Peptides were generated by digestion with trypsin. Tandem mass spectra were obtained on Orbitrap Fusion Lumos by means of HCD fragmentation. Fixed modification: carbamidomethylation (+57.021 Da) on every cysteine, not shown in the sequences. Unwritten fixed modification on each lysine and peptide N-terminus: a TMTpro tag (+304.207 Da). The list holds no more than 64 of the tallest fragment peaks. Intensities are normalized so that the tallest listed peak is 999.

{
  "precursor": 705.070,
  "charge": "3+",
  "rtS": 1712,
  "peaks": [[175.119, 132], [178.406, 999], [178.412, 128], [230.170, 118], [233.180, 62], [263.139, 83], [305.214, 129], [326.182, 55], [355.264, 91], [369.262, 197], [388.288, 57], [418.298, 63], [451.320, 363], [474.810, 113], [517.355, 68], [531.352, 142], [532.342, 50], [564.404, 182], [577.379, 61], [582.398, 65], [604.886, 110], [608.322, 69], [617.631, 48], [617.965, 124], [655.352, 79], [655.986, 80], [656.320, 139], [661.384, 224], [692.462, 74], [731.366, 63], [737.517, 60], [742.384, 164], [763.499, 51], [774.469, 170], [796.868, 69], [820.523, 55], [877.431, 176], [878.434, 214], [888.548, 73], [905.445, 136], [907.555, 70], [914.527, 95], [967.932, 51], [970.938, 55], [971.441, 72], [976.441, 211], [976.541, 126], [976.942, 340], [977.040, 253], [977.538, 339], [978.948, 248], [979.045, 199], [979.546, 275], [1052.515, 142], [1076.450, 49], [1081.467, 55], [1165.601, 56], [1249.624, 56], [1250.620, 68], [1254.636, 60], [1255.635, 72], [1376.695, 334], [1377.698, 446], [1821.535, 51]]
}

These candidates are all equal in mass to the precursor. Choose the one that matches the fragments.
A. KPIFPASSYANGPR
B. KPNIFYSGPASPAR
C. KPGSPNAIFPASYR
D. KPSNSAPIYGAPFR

(B)
The matched b and y ions number 4 for A, 12 for B, 4 for C and 4 for D.

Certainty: 90%
Peak identities: y1 = 175.119, tag ion = 305.214, y3-NH3 = 326.182, b1(2+) = 369.262, b3(2+) = 474.810, b4(2+) = 531.352, b5(2+) = 604.886, y7 = 655.352, b1 = 737.517, y8 = 742.384, y9 = 905.445, y10 = 1052.515, y11 = 1165.601, y13 = 1376.695, y13+i = 1377.698